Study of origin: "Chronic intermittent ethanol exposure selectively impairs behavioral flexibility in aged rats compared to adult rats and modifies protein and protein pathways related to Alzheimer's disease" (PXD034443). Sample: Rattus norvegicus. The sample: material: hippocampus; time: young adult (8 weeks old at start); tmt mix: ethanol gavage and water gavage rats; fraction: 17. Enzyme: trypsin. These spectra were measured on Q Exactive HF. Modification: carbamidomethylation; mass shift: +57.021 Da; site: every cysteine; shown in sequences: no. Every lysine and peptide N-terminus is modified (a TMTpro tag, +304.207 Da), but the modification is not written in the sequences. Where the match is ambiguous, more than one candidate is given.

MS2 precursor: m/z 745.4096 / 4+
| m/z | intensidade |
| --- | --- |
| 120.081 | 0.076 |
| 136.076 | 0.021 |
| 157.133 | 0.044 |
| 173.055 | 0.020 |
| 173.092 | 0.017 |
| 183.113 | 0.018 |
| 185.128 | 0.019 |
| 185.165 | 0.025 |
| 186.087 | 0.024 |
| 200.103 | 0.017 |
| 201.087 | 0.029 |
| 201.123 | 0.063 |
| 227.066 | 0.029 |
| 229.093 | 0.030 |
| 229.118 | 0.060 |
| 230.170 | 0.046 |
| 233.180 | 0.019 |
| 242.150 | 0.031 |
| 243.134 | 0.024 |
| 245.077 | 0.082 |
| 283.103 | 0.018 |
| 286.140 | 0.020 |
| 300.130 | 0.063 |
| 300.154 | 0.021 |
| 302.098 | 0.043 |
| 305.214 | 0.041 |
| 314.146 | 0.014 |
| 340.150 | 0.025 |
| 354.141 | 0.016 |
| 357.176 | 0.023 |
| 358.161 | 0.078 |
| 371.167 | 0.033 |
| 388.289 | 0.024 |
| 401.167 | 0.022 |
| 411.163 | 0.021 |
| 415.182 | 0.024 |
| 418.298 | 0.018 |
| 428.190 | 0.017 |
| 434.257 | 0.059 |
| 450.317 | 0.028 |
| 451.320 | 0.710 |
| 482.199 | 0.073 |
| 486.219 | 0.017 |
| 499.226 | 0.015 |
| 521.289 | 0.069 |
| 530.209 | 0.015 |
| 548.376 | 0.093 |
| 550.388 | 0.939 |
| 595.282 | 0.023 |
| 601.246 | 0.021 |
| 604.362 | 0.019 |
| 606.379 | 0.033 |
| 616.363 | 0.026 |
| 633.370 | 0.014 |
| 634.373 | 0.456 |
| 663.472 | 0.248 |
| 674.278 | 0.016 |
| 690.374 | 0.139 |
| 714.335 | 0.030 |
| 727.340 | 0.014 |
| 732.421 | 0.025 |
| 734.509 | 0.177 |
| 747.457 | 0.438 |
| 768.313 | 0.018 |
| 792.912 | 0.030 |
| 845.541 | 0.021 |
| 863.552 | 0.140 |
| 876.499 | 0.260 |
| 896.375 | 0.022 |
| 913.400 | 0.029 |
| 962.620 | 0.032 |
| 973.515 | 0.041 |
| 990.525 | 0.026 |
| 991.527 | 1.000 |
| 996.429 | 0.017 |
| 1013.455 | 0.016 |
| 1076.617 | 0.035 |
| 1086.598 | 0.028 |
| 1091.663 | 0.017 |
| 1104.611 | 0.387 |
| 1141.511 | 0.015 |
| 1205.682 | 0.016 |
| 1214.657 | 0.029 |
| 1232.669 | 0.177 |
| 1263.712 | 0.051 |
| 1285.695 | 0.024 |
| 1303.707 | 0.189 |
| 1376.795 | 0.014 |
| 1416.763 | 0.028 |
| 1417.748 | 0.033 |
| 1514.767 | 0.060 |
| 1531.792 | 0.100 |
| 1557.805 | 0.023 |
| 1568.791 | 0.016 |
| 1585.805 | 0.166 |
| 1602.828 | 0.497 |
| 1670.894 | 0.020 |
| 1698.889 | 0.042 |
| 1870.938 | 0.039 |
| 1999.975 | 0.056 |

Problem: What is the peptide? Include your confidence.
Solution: ESLLEDIQANNALGDEVEAIVK (confident)

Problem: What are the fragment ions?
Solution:
  157.133 int(AL-CO)
  173.055 int(GD)
  173.092 int(EA-CO)
  183.113 int(SL-H2O)
  185.128 int(AL)
  186.087 int(AN)
  200.103 int(QA)
  201.087 int(EA)
  201.123 int(SL)
  227.066 int(ED-H2O)
  229.093 int(NN)
  229.118 int(DI)
  242.150 int(IQ)
  243.134 int(LE)
  245.077 int(ED)
  286.140 int(LGD)
  300.130 int(ANN)
  300.154 int(VEA)
  302.098 int(GDE)
  305.214 intact tag
  314.146 int(QAN)
  340.150 int(LED-H2O)
  357.176 int(DIQ)
  358.161 int(LED)
  371.167 int(ANNA)
  401.167 int(GDEV)
  415.182 int(LGDE)
  428.190 int(QANN)
  434.257 b(1)
  451.320 y(1)
  486.219 int(EDIQ)
  521.289 b(2)
  550.388 y(2)
  606.379 a(3)
  616.363 b(3)-H2O
  634.373 b(3)
  663.472 y(3)
  734.509 y(4)
  747.457 b(4)
  845.541 y(5)-H2O
  863.552 y(5)
  876.499 b(5)
  962.620 y(6)
  973.515 b(6)-H2O
  991.527 b(6)
  1076.617 a(7)
  1086.598 b(7)-H2O
  1091.663 y(7)
  1104.611 b(7)
  1214.657 b(8)-H2O
  1232.669 b(8)
  1263.712 y(9)
  1285.695 b(9)-H2O
  1303.707 b(9)
  1376.795 y(10)
  1417.748 b(10)
  1514.767 b(11)-NH3
  1531.792 b(11)
  1585.805 b(12)-NH3
  1602.828 b(12)
  1698.889 b(13)-NH3
  1870.938 b(15)-NH3
  1999.975 b(16)-NH3